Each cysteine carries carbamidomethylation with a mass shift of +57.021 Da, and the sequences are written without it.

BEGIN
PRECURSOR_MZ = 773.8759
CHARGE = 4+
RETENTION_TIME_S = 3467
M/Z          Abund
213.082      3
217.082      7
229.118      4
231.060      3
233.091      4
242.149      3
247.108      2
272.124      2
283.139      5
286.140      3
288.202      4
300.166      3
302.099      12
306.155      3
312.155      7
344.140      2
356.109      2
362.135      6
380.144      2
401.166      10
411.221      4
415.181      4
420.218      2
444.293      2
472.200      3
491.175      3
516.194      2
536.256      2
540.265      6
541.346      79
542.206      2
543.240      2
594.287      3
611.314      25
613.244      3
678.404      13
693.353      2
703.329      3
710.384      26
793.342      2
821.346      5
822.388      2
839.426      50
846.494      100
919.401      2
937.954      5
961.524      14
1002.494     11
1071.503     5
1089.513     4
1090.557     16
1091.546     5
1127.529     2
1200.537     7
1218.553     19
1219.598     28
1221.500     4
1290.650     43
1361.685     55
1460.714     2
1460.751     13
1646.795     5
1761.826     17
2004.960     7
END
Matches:
1) NGKPDVVEYSEIDDAVAAEEDPAHPGVLR (prob. 0.99)
Modified residues: none
Share of listed intensity explained: 92%
Source protein: UDP-N-acetylglucosamine diphosphorylase (SMACR_12608, A0A8S9A7S6)
Protein positions: 305-333
Protein's organism: Sordaria macrospora
Residues the ladder does not order: N1-K3, P4-V6, D14-A15, P22-A23, G26-V27, L28-R29
Fragment annotation: [(217.082, "int SE"), (229.118, "int VE"), (231.060, "int DD"), (242.149, "int AVA"), (272.124, "int AAE"), (283.139, "b3-NH3"), (286.140, "int DAV"), (288.202, "y2"), (300.166, "b3"), (302.099, "int DDA"), (306.155, "b6 2+"), (312.155, "int PDV"), (362.135, "int EYS-H2O"), (380.144, "int EYS"), (401.166, "int DDAV"), (411.221, "int PDVV"), (415.181, "int IDDA"), (420.218, "b8 2+"), (444.293, "y4"), (536.256, "b10-H2O 2+"), (540.265, "int PDVVE"), (541.346, "y5"), (594.287, "b6-NH3"), (611.314, "b6"), (678.404, "y6"), (693.353, "b7-NH3"), (703.329, "int PDVVEY"), (710.384, "b7"), (822.388, "b8-NH3"), (839.426, "b8"), (846.494, "y8"), (937.954, "y18 2+"), (961.524, "y9"), (1002.494, "b9"), (1071.503, "b10-H2O"), (1089.513, "b10"), (1090.557, "y10"), (1127.529, "y21 2+"), (1200.537, "b11-H2O"), (1218.553, "b11"), (1219.598, "y11"), (1290.650, "y12"), (1361.685, "y13"), (1460.751, "y14"), (1646.795, "y16"), (1761.826, "y17")]

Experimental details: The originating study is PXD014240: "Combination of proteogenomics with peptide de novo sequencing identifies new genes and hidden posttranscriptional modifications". The sample derives from Sordaria macrospora. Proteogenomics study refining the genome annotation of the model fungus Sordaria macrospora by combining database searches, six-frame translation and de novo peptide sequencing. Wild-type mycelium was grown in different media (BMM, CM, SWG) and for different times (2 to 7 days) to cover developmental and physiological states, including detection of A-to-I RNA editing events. Sample details: strain: R19027 (wild type); genotype: wild type; genome: PRJNA391581; material: mycelium; time: 7 days; medium: BMM liquid medium; method: trypsin digestion, pH 8. Proteolytic enzyme: trypsin.